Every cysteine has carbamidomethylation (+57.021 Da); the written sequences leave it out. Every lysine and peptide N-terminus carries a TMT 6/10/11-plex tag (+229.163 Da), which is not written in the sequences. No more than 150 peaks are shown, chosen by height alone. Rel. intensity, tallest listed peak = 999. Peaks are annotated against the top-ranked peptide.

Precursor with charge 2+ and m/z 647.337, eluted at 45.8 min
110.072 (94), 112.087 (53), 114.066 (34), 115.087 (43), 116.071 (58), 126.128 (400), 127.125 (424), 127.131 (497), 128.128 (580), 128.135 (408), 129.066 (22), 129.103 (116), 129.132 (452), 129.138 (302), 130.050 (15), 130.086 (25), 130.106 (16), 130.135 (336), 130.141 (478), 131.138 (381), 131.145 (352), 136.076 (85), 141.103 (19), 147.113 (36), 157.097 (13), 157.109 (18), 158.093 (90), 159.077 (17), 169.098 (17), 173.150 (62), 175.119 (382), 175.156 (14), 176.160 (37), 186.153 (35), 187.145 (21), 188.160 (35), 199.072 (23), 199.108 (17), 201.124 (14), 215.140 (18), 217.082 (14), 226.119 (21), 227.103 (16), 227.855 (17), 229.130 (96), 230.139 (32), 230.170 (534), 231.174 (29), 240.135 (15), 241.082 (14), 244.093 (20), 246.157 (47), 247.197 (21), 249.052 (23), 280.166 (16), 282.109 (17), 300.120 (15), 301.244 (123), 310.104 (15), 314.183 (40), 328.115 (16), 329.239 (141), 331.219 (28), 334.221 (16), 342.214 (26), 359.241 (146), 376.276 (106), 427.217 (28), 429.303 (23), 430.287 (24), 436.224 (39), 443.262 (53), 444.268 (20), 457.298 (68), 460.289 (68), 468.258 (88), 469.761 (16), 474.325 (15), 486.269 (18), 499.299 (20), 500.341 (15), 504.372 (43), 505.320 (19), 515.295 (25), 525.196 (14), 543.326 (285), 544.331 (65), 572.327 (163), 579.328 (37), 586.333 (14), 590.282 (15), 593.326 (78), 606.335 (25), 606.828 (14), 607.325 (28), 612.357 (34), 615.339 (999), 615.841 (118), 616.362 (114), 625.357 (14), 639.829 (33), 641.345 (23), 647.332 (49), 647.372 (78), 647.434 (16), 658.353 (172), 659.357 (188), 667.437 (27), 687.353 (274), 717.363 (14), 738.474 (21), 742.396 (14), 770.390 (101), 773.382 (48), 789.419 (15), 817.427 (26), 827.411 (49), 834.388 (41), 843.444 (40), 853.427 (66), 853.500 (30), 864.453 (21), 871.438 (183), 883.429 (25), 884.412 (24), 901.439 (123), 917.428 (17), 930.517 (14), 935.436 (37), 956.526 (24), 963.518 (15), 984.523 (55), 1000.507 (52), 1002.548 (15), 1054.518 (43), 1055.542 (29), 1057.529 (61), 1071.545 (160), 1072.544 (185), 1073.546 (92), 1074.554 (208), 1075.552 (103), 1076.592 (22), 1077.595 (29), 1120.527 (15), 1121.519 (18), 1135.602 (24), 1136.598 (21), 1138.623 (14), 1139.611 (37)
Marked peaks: 112.087 = immonium R-NH3 | 126.128 = tag reporter | 127.125 = tag reporter | 127.131 = tag reporter | 128.128 = tag reporter | 128.135 = tag reporter | 129.132 = tag reporter | 129.138 = tag reporter | 130.135 = tag reporter | 130.141 = tag reporter | 131.138 = tag reporter | 131.145 = tag reporter | 157.109 = y1-H2O | 158.093 = y1-NH3 | 175.119 = y1 | 229.130 = y2-NH3 | 230.170 = cleaved tag | 231.174 = cleaved tag+i | 246.157 = y2 | 301.244 = a1 | 329.239 = b1 | 342.214 = y3-NH3 | 359.241 = y3 | 429.303 = a2 | 443.262 = y4-NH3 | 444.268 = y4-NH3+i | 457.298 = b2 | 460.289 = y4 | 543.326 = y5-CH4SO | 544.331 = y5-CH4SO+i | 572.327 = b3 | 607.325 = y5 | 615.339 = prec-CH4SO²⁺ | 615.841 = prec-CH4SO²⁺+i | 658.353 = y6-CH4SO | 659.357 = a4 | 687.353 = b4 | 770.390 = b5-CH4SO | 773.382 = y7-CH4SO | 834.388 = b5 | 871.438 = b6-CH4SO | 901.439 = y8-CH4SO | 917.428 = b6-H2O | 935.436 = b6 | 984.523 = b7-CH4SO
Possible sequences:
- VQDDM[Oxidation]TIAR [99%]
Theoretical neutral mass: 1292.6597 Da; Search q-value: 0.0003; Order taken from the database: none

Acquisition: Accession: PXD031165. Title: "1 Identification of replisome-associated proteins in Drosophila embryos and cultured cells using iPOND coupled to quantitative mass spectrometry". Derived from Drosophila melanogaster. Proteins were proteolysed with trypsin. Fragmented by HCD.